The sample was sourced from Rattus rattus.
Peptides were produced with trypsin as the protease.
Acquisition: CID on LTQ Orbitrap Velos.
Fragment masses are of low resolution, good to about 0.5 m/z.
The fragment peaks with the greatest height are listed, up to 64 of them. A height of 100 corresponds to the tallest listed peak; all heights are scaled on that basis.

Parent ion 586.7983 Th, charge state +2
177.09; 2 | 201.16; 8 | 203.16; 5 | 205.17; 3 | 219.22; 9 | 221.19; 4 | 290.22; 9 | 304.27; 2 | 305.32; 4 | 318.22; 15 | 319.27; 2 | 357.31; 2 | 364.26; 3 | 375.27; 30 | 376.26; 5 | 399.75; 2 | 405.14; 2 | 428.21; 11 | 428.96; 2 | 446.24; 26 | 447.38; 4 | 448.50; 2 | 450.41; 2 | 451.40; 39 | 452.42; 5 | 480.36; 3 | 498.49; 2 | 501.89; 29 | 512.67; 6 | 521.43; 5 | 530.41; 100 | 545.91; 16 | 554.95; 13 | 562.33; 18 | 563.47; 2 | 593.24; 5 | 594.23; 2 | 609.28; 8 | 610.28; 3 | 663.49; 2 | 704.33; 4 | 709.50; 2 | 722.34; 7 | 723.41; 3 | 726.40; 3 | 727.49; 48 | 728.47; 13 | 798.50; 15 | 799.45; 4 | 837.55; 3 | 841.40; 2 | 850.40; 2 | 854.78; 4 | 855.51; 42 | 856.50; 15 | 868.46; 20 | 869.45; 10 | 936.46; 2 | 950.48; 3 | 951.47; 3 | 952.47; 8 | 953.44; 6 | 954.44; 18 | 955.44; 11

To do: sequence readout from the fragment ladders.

The precursor at m/z 586.7983 with charge 2+ has a neutral mass of 1171.582 Da.

From the C-terminus, the y series, with water plus one proton (19.018) as its origin:
y1 451.40: +432.38 = K(+304.21)
y3 727.49: +276.09 = possibly E + F, or E + M(+15.99), or L/I + Y
y4 798.50: +71.01 = A
y5 855.51: +57.01 = G
From the final y ion to the full peptide (MH+): 317.08 = possibly M + W

Beginning at a proton (1.007), read the b ions from the N-terminus:
b ion 318.22: +317.21 = possibly M + W
b ion 375.27: +57.05 = G
b ion 446.24: +70.97 = A
b ion 593.24: +147.00 = possibly F, or M(+15.99)
b ion 722.34: +129.10 = E
From the final b ion to the whole peptide (MH+ minus water): 432.24 = K(+304.21)

Reading, N- to C-terminus: [317.21 Da]GA[147.00 Da]EK[iTRAQ8plex] (unresolved stretches are given as masses).

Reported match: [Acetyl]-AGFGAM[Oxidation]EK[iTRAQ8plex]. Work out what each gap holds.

[Acetyl]-AGF accounts for the 317.21 gap (calc. 317.138).
M[Oxidation] accounts for the 147.00 gap (calc. 147.035).
Its calculated mass is 1171.585 Da, and the precursor gives 1171.582.

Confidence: 0.99
Assigned peaks:
m/z 290.22: a3
m/z 318.22: b3
m/z 357.31: b4-18
m/z 375.27: b4
m/z 376.26: b4 13C
m/z 428.21: b5-18
m/z 446.24: b5
m/z 447.38: b5 13C
m/z 451.40: y1
m/z 452.42: y1 13C
m/z 501.89: y6^2
m/z 530.41: y7^2
m/z 562.33: y2-18
m/z 593.24: b6
m/z 594.23: b6 13C
m/z 704.33: b7-18
m/z 709.50: y3-18
m/z 722.34: b7
m/z 723.41: b7 13C
m/z 727.49: y3
m/z 728.47: y3 13C
m/z 798.50: y4
m/z 799.45: y4 13C
m/z 837.55: y5-18
m/z 855.51: y5
m/z 856.50: y5 13C